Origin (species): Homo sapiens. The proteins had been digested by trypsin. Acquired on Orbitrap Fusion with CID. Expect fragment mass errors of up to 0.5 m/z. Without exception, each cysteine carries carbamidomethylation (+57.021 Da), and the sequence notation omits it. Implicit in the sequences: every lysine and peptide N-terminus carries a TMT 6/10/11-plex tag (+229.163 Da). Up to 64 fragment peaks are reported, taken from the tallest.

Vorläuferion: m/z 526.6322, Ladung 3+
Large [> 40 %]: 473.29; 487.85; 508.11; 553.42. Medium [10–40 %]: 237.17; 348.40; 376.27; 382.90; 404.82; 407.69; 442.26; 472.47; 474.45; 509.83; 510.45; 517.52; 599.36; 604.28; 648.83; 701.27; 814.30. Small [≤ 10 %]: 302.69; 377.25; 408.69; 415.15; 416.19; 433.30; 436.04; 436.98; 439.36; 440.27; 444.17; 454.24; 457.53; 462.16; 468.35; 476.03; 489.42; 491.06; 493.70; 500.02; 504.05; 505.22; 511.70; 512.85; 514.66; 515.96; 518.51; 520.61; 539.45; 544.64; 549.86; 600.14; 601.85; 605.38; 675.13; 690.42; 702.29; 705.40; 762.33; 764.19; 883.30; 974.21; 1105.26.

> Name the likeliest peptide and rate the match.
1. SSPSIICMPK (near certain, 99%)

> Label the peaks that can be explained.
mz,ion
237.17,y2^2
376.27,y1
377.25,y1 13C
382.90,y4^2
407.69,b6^2
439.36,y5^2
473.29,y2
474.45,y2 13C
487.85,b7^2
520.61,prec-18^3
539.45,y7^2
553.42,b8^2
601.85,b9^2
604.28,y3
605.38,y3 13C
701.27,b5
702.29,b5 13C
764.19,y4
814.30,b6

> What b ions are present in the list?
b5, b6, b7, b8 and b9.

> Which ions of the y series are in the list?
y1, y2, y3, y4, y5 and y7.